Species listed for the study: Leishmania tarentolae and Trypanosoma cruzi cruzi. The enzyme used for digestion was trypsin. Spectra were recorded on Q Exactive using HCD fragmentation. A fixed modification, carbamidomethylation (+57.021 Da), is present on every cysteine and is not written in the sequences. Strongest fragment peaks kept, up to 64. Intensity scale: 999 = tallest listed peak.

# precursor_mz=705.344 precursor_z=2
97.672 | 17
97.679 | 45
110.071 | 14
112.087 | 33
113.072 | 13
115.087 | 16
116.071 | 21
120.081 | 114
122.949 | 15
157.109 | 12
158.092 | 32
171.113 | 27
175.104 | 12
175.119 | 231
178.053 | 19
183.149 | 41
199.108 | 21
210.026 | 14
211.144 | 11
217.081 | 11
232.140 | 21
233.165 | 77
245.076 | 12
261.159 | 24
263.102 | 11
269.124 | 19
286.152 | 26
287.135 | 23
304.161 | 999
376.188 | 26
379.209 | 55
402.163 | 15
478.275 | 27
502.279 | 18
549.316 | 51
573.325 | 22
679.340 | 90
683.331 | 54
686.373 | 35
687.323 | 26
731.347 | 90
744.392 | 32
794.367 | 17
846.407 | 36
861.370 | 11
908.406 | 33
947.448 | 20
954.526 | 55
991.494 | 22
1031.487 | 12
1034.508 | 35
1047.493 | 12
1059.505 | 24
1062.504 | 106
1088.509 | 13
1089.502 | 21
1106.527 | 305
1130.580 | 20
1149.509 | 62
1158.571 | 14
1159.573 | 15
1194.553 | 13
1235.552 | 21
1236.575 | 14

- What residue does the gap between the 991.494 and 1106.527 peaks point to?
  Between the peaks lies a gap of 115.033, matching aspartate (D), for which the residue mass is 115.027.

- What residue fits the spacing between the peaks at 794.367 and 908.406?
  The gap comes to 114.039. The residue that fits is asparagine (N), residue mass 114.043.

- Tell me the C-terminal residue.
  Arginine, i.e. R.

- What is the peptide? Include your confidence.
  {"TPFRNDFLDER": "high, 99%"}

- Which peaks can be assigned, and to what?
  y1 (175.12) | y2 (304.16) | y5 (679.34) | y6 (794.37) | y7 (908.41) | b2 (199.11) | b4 (502.28) | b6 (731.35) | b8 (991.49) | b9 (1106.53) | y1-18 (157.11) | y1-17 (158.09) | y2-18 (286.15) | y2-17 (287.14) | y3-17 (402.16) | y8-17 (1047.49) | y9-17 (1194.55) | b9-18 (1088.51) | b9-17 (1089.50) | a2 (171.11) | int DE-28 (217.08) | int FL-28 (233.17) | int DE (245.08) | int FL (261.16) | int DF (263.10) | int DFL (376.19) | R-17 immonium (112.09) | F immonium (120.08)
Likely interfering peptide: GGSSELDRSVAVPLGNPETVK (3+), giving y5 (573.33) | y7 (744.39) | y9 (954.53) | b11 (1059.51) | b12 (1158.57)